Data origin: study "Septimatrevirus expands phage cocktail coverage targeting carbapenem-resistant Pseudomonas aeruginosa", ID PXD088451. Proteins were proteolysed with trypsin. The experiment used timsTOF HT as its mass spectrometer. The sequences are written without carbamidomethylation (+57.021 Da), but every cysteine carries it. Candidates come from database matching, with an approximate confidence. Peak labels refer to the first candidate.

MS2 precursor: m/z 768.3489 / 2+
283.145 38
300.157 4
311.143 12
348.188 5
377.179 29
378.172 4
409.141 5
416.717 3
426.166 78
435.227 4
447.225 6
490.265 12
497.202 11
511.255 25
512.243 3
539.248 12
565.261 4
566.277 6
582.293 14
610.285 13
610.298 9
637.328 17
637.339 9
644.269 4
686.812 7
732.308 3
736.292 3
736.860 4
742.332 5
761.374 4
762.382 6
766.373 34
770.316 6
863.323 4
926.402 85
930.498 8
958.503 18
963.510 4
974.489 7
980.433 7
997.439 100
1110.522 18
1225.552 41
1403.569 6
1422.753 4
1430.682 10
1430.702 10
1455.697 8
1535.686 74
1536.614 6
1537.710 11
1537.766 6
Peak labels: 377.179 = y3, 490.265 = y4, 637.328 = y5, 766.373 = y6, 926.402 = y7, 997.439 = y8, 1110.522 = y9, 1225.552 = y10, 686.812 = y11^2, 311.143 = b2, 426.166 = b3, 539.248 = b4, 610.285 = b5, 770.316 = b6, 283.145 = a2, 511.255 = a4, 582.293 = a5, 1535.686 = precursor, 300.157 = int. DIA, 348.188 = int. FIS, 447.225 = int. FDIA
Match: YFDIACEFISDR
Estimated confidence: very high, 99%
Could also be: -
PTMs: only the fixed ones
Molecular formula: C69H98N16O22S
Calculated mass: 1534.6762 Da
Bond coverage: 9 of 11
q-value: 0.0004
Protein: Uncharacterized protein (A0A6M4BD11)
Observed mass: 1534.683 Da
Cleavage: one end was not made by the enzyme
Order taken from the database: S10-R12